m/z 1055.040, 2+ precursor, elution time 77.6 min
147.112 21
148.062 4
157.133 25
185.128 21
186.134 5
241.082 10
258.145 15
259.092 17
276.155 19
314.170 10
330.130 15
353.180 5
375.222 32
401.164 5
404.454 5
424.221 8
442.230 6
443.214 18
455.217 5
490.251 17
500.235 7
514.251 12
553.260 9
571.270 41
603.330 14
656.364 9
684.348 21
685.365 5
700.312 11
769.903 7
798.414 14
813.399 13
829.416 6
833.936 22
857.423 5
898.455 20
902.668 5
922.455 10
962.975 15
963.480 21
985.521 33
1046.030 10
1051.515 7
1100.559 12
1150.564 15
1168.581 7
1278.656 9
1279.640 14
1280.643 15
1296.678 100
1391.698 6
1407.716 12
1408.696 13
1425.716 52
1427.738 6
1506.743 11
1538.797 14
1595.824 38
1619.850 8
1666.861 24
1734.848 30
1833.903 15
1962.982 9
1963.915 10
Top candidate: AIEEAGIEPVDRPEIDVEK - near certain, 99%
Formula: C91H149N23O34
Calculated monoisotopic mass: 2108.0637 Da
Share of listed intensity explained: 85%
Cleavages seen: 15 of 18
Protein: Trigger factor (tig, A0ABM5LZT8)
Location: 79-97
Protein's organism: Bacillus atrophaeus
Measured neutral mass: 2108.065 Da
Stretches of unproven order: A1-I2, P9-V10, P13-E14
Assigned peaks: 1296.678 -> y11; 1425.716 -> y12; 571.270 -> b6; 1595.824 -> y14; 985.521 -> y8; 375.222 -> y3; 1734.848 -> b16; 157.133 -> a2; 1666.861 -> y15; 833.936 -> y15(2+); 185.128 -> b2; 684.348 -> b7; 963.480 -> y17(2+) iso1; 147.112 -> y1; 898.455 -> y16(2+); 276.155 -> y2; 443.214 -> b4; 259.092 -> internal EE; 490.251 -> y4; 962.975 -> y17(2+); 1833.903 -> b17; 330.130 -> internal EEA; 258.145 -> y2-H2O; 1280.643 -> b12; 798.414 -> y14(2+); 603.330 -> y5; 1538.797 -> y13; 1279.640 -> y11-NH3; 1408.696 -> y12-NH3; 813.399 -> b8; 1407.716 -> y12-H2O; 514.251 -> b5; 1100.559 -> y9; 1506.743 -> b14; 241.082 -> internal EE-H2O; 1046.030 -> precursor-H2O(2+); 314.170 -> b3; 553.260 -> b6-H2O; 1278.656 -> y11-H2O; 1962.982 -> b18; 769.903 -> y13(2+); 829.416 -> y7

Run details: Source species: Bacillus atrophaeus ATCC 9372. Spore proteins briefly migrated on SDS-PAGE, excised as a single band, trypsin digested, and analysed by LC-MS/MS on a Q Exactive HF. Conditions of this sample: strain: ATCC 9372; material: spores; extract: SDS-PAGE single band, trypsin digest. For digestion, trypsin was used. Measured on Q Exactive HF.